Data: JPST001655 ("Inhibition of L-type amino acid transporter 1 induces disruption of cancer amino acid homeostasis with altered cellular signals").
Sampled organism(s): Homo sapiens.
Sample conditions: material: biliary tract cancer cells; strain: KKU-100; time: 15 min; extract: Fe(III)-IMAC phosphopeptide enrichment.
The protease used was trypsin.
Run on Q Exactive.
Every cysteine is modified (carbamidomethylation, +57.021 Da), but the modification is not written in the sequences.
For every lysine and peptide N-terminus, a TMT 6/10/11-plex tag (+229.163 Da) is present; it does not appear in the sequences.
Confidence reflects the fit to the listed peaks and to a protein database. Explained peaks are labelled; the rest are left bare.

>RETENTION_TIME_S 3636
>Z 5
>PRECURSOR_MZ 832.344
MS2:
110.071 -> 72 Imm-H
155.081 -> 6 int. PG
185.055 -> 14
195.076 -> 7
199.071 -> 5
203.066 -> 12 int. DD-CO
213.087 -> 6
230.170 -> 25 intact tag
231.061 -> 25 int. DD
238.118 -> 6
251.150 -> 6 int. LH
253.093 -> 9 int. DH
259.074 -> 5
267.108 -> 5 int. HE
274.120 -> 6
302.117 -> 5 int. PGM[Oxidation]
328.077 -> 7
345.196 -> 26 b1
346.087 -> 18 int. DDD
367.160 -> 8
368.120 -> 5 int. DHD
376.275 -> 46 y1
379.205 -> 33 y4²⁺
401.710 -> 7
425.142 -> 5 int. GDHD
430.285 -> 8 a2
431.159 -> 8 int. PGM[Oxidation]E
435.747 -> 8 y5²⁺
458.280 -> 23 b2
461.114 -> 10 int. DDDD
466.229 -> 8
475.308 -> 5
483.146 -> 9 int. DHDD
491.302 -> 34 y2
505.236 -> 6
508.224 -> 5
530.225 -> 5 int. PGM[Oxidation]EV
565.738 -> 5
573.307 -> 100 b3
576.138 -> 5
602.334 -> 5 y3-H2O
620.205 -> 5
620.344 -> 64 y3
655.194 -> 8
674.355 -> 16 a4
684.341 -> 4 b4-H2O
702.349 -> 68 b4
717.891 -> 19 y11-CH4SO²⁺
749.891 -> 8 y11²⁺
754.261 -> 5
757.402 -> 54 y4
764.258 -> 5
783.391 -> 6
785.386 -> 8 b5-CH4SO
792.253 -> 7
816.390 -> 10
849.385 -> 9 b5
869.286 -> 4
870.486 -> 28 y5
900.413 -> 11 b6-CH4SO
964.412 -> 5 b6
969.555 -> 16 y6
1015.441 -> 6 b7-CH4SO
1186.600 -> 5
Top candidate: DLDEM[Oxidation]DDDDDDDDVGDHDDDHPGM[Oxidation]EVVLHEDK (90%)
PTMs: oxidation on M5 and oxidation on M24
Monoisotopic mass: 4156.6799 Da
Bond coverage: 13 of 31
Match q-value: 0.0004